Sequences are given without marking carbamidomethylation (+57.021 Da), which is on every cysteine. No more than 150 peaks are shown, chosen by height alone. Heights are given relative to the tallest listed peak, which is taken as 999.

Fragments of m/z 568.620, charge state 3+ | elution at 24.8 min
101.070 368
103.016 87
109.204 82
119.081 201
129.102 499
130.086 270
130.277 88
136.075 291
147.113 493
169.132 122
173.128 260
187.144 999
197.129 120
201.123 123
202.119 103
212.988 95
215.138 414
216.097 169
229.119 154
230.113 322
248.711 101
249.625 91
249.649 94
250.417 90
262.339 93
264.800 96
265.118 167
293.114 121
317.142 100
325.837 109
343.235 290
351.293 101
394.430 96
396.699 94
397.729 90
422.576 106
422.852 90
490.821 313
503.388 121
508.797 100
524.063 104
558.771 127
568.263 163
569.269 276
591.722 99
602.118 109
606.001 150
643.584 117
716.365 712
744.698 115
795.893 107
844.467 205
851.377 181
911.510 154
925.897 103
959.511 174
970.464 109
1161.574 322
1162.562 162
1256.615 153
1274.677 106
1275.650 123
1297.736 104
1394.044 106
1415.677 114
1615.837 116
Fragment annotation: y1 +K at 147.113; y3 +PV at 343.235; y6 +PM[+15.9949]E at 716.365; y7 +K at 844.467; y14 2+ at 795.893; b2 +LT at 215.138; y1-H2O at 129.102; y1-NH3 at 130.086; y11-H2O at 1256.615; b2-H2O at 197.129; a2 at 187.144; immonium Q at 101.070
Candidates: {"LTQSLDSDKPM[+15.9949]EPVK": "highly likely, 90%"}
Modifications: oxidation on M11
Formula: C72H122N18O27S
Calculated monoisotopic mass: 1702.8448 Da
Backbone bonds with an ion: 6 of 14
Source protein: Ras-associated and pleckstrin homology domains-containing protein 1 (RAPH1, Q70E73)
Organism: Homo sapiens
Measured neutral mass: 1702.838 Da
Order not shown by the fragments: Q3-D8, P10-E12, P13-V14

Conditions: This sample is of Homo sapiens origin. Proteins were cut into peptides with trypsin. Method used for fragmentation: HCD.